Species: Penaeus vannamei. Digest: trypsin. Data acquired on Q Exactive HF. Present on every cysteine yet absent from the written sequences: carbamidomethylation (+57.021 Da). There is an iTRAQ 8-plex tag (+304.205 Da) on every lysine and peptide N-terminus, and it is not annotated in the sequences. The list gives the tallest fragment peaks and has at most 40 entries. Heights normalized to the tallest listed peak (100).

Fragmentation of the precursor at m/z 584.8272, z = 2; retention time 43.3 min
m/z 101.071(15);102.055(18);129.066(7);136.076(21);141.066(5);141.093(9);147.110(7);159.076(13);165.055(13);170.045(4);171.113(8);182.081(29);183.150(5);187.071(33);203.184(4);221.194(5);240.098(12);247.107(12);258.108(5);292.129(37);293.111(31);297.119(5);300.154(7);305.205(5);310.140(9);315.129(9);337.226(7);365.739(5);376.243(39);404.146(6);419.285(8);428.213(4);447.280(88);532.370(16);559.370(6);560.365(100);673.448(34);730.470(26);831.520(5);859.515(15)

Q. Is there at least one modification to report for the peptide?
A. No, there is none to report.

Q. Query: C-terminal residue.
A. Tyrosine [Y].

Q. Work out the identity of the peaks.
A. 560.37 [b3], 447.28 [b2], 376.24 [b1], 292.13 [y2-H2O], 673.45 [b4], 187.07 [internal GE], 293.11 [y2-NH3], 182.08 [y1], 730.47 [b5], 136.08 [imm. Y], 102.06 [imm. E], 532.37 [a3], 859.52 [b6], 101.07 [imm. Q], 159.08 [internal GE-CO], 240.10 [internal EQ-H2O], 310.14 [y2], 315.13 [internal GEQ], 171.11 [internal LG], 419.29 [a2], 300.15 [internal LGE], 258.11 [internal EQ], 297.12 [internal GEQ-H2O], 831.52 [a6], 428.21 [internal LGEQ]

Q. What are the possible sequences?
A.
  AAILGEQY 99%

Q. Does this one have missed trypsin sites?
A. Zero.